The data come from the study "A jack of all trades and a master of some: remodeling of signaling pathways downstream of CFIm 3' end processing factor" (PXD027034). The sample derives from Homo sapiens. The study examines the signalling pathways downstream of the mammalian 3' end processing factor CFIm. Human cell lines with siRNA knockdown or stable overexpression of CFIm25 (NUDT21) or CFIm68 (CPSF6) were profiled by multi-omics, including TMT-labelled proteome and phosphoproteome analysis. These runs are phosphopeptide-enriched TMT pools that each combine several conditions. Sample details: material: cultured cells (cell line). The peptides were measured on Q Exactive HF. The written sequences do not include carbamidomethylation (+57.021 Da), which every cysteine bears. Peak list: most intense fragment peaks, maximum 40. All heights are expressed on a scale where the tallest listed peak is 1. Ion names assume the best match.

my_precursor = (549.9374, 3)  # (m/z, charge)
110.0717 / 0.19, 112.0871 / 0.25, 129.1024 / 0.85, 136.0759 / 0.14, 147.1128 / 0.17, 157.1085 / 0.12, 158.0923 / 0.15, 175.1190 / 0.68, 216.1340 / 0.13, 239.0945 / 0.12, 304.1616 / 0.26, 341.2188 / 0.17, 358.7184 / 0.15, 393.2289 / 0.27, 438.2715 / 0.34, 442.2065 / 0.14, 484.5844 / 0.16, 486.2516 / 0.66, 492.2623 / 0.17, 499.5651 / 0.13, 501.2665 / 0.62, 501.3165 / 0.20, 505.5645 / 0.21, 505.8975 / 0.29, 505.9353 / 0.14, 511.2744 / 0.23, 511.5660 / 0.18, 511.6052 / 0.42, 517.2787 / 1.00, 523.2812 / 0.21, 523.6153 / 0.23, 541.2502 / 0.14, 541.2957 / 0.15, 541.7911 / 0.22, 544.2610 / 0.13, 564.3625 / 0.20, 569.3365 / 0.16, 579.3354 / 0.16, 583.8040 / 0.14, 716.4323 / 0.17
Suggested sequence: no peptide assigned